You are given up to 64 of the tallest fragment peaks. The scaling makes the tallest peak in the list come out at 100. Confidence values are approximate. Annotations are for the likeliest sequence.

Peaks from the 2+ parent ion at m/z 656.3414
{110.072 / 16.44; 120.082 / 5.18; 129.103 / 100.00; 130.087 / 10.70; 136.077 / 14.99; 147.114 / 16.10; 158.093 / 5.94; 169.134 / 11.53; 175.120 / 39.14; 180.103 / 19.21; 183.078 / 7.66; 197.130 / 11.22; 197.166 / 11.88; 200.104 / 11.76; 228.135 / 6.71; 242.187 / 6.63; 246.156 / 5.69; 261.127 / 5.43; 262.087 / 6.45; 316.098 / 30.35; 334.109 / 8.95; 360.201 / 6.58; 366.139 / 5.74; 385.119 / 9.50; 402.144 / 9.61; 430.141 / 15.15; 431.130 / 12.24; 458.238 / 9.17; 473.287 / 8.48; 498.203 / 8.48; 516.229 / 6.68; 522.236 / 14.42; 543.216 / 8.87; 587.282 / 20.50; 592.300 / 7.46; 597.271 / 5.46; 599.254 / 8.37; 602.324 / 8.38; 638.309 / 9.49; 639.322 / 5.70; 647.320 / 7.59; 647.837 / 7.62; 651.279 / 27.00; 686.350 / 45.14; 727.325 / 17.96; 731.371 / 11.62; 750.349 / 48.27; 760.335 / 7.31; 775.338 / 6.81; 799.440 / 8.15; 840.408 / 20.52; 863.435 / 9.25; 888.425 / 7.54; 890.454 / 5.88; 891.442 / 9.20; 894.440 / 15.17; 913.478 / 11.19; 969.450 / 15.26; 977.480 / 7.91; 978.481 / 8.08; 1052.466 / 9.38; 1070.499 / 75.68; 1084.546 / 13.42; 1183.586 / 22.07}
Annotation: y8+ at 1070.499, y1+ at 175.120, y9+ at 1183.586, y6+ at 840.408, y5+ at 727.325, y7+ at 969.450, imm(Y) at 136.077, p-NH3++ at 647.837, y9++ at 592.300, b2+ at 242.187, y1-NH3+ at 158.093
Possible peptides:
* KITEIQYTC[+57.0215]R (near certain)
PTMs: carbamidomethylation on C9
Monoisotopic mass: 1310.6653 Da
Mass error: +2.3 ppm
Backbone bonds with an ion: 6 of 9
From protein: Isoform 3 of Dystonin (DST, Q03001-3)
Position in protein: 1322-1331
Protein's organism: Homo sapiens

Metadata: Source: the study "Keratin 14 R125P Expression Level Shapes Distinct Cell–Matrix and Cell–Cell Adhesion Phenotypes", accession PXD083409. Species sampled: Homo sapiens. Cells grown 72 h, crosslinked with DTBP, lysed in RIPA, cell bodies washed off, adhesion complexes scraped, acetone-precipitated, in-gel trypsin digested; nanoLC-MS/MS (UltiMate 3000, Q Exactive HF, 60 min gradient), Mascot/Scaffold spectral counting. Proteins were digested with trypsin. Acquisition was done on Q Exactive HF.